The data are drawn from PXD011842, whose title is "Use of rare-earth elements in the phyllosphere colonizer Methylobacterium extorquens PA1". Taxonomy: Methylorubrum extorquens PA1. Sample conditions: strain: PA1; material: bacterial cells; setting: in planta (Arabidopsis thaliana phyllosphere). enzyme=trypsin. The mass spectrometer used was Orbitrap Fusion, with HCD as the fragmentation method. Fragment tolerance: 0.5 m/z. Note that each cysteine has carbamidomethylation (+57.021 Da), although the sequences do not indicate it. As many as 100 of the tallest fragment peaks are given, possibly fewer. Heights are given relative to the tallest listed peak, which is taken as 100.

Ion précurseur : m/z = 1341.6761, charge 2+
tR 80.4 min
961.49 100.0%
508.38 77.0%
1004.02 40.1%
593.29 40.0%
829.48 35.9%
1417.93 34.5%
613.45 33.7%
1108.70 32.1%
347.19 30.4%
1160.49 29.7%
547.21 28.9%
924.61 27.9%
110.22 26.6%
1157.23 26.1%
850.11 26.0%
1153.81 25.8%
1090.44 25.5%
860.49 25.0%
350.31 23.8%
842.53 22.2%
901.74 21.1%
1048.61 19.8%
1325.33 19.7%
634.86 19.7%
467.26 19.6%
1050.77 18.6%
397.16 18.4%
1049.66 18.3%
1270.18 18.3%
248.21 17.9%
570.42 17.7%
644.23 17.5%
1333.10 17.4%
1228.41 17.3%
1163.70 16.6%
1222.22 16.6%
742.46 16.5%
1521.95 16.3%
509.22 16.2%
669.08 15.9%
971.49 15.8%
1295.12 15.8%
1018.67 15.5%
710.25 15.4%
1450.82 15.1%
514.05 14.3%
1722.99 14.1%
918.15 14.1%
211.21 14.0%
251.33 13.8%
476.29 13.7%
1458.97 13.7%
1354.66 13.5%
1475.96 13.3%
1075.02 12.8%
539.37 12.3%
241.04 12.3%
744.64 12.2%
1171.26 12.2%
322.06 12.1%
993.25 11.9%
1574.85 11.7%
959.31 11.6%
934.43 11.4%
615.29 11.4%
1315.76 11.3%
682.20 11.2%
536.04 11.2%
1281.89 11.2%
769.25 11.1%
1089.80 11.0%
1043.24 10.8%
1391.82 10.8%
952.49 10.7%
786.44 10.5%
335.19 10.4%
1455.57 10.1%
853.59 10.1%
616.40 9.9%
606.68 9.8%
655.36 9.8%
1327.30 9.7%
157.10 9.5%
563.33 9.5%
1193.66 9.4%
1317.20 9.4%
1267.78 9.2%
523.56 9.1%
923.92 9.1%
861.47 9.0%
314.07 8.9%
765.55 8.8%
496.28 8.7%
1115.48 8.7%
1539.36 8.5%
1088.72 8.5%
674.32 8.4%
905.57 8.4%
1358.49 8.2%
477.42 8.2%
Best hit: WAIHPSQIDLANEVFTPSEAEVTK
P(correct): 0.99
Modified residues: none
Molecular formula: C121H184N30O39
Share of listed intensity explained: 31%
Bond coverage: 14 of 23
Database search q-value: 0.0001
Protein match: CoA ester lyase (mclA, P71503)
Protein's organism: Methylorubrum extorquens
Measured neutral mass: 2681.338 Da
Peak identities: 110.22 imm H; 248.21 y2; 347.19 y3; 476.29 y4; 508.38 b4; 509.22 b4 13C; 547.21 y5; 669.08 y12^2+; 674.32 b6-18; 842.53 y8-18; 860.49 y8; 861.47 y8 13C; 905.57 a8; 961.49 y9; 1004.02 b18^2+; 1048.61 b9; 1108.70 y10; 1450.82 y13; 1475.96 b13; 1521.95 y14; 1574.85 b14